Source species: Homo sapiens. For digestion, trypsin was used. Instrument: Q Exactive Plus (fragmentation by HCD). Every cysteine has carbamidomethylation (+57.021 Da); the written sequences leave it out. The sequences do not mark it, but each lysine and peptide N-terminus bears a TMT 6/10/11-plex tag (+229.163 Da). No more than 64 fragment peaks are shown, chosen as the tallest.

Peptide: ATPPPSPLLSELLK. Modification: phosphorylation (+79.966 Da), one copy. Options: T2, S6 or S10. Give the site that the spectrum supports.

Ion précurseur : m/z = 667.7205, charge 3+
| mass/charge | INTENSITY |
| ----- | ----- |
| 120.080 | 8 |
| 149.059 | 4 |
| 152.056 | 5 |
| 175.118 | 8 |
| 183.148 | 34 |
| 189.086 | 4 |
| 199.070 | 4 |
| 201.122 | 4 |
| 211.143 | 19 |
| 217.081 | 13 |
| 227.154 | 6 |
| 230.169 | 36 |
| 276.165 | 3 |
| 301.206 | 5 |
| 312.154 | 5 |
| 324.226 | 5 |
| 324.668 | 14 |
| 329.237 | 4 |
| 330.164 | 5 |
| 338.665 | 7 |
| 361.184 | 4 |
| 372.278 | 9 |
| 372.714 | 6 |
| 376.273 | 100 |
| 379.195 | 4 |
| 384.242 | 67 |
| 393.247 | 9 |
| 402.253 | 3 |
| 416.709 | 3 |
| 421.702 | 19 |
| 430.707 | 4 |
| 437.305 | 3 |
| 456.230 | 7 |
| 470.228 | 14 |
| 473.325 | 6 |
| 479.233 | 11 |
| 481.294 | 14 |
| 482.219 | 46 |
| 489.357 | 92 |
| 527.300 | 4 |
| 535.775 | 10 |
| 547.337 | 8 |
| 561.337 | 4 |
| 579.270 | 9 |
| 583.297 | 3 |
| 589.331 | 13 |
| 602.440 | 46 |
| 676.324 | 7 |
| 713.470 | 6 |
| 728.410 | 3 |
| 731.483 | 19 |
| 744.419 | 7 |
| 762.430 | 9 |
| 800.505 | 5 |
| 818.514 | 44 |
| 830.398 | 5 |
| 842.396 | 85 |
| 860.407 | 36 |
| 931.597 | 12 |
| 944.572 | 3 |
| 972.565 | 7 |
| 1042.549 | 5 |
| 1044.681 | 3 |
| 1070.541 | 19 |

T2 bears the modification, and the peptide is AT(ph)PPPSPLLSELLK. The evidence from b2 at 482.219, b3 at 579.270 and b4 at 676.324 fits T2 and not S6. Putting the modification on T2 matches b2 at 482.219, y5 at 818.514 and b6 at 860.407; putting it on S10 does not.

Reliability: secure
Interpreted peaks:
* 183.148 = int. PL-CO
* 189.086 = int. SE-CO
* 199.070 = int. SE-H2O
* 201.122 = int. LS
* 211.143 = int. PL
* 217.081 = int. SE
* 230.169 = whole tag
* 301.206 = b1
* 312.154 = int. LSE-H2O
* 324.226 = int. PLL
* 330.164 = int. LSE
* 376.273 = y1
* 379.195 = int. PPPS
* 384.242 = b2-H3PO4
* 481.294 = b3-H3PO4
* 482.219 = b2
* 489.357 = y2
* 579.270 = b3
* 589.331 = int. PPPSPL
* 602.440 = y3
* 676.324 = b4
* 713.470 = y4-H2O
* 731.483 = y4
* 762.430 = b6-H3PO4
* 800.505 = y5-H2O
* 818.514 = y5
* 842.396 = b6-H2O
* 860.407 = b6
* 931.597 = y6
* 972.565 = b8-H3PO4
* 1042.549 = a8
* 1044.681 = y7
* 1070.541 = b8